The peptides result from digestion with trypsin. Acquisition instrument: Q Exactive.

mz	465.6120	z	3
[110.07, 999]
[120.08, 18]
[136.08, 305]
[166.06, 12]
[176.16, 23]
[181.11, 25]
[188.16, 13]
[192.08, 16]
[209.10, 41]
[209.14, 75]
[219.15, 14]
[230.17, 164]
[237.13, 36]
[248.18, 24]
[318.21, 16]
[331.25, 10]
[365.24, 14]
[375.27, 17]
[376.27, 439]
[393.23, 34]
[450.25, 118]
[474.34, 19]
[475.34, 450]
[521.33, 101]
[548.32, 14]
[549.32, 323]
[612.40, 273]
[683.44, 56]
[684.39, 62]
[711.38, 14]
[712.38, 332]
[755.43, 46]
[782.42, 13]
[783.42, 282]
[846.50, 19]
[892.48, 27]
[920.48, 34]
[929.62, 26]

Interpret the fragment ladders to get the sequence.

A neutral mass of 1393.814 Da follows from the precursor at m/z 465.6120 with charge 3+.

y ions in order from the C-terminus, measured from water plus a proton (19.018):
y1 376.27: +357.25 = K(+229.16)
y2 475.34: +99.07 = V
y3 612.40: +137.06 = H
y4 683.44: +71.04 = A
y5 846.50: +163.06 = Y
Delta mass, final y ion to intact peptide (MH+): 548.32 = a gap consistent with R + Y, after taking off the terminal +229.16

Here is the b series, read from the N-terminus and starting from a proton (1.007):
b1 393.23: +392.22 = Y with the terminal +229.16
b2 450.25: +57.02 = G
b3 549.32: +99.07 = V
b4 712.38: +163.06 = Y
b5 783.42: +71.04 = A
b6 920.48: +137.06 = H
MH+ less water exceeds the last b ion by 456.33, corresponding to a gap consistent with K(+229.16) + V

The spectrum matches (+229.16)-YGVYAHVK(+229.16), whose calculated mass is 1393.812 Da.

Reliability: 99%
Peaks accounted for:
110.07 → Imm-H
136.08 → Imm-Y
181.11 → int. AH-CO
209.10 → int. AH
209.14 → int. HV-CO
230.17 → tag ion
237.13 → int. HV
365.24 → a1
376.27 → y1
393.23 → b1
450.25 → b2
475.34 → y2
521.33 → a3
549.32 → b3
612.40 → y3
683.44 → y4
684.39 → a4
712.38 → b4
755.43 → a5
783.42 → b5
846.50 → y5
892.48 → a6
920.48 → b6